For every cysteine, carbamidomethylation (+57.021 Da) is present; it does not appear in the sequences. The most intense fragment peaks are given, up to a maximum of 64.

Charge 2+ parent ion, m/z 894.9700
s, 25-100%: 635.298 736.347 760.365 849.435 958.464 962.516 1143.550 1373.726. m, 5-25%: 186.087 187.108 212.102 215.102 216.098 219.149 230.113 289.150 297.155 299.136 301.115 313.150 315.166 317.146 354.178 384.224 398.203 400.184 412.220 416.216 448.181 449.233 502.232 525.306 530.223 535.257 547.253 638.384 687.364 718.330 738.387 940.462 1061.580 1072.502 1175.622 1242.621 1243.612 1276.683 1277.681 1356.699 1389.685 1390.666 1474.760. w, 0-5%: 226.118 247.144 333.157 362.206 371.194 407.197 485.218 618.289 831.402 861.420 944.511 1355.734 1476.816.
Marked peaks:
- 362.21: y4
- 449.23: y5
- 635.30: y7
- 736.35: y8
- 849.44: y9
- 962.52: y10
- 1061.58: y11
- 1175.62: y12
- 1276.68: y13
- 1373.73: y14
- 687.36: y14^2+
- 1474.76: y15
- 187.11: b2
- 315.17: b3
- 416.22: b4
- 718.33: y8-18
- 944.51: y10-18
- 1355.73: y14-18
- 1356.70: y14-17
- 297.16: b3-18
- 398.20: b4-18
- 212.10: QT-18 internal
- 216.10: SQ internal
- 230.11: QT internal
- 299.14: SQT-18 internal
- 313.15: PTN internal
- 317.15: SQT internal
- 412.22: PTNV internal
- 525.31: PTNVL internal
- 638.38: PTNVLI internal
- 1277.68: y13 isotope
Peptide matches:
* VSQTPTNVLITGESGTGK	very strong, 99%
Mods: none
Explained intensity: 58%
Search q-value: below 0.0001
Apparently also in the isolation window: VDGQFVANPTPQQMEK (2+), giving b2 215.10, b4 400.18, y3 407.20, y4 535.26, b5 547.25, y6 760.37, b8 831.40, y8 958.46, y9 1072.50, y10 1143.55, y11 1242.62, y12 1389.69

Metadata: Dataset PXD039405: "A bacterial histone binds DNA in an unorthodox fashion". Sample details: organism: Bdellovibrio bacteriovorus; material: cells; extract: whole cell extract; method: Q Exactive, HCD, 120 min gradient. Proteolysis: trypsin. Tandem mass spectra were obtained by HCD.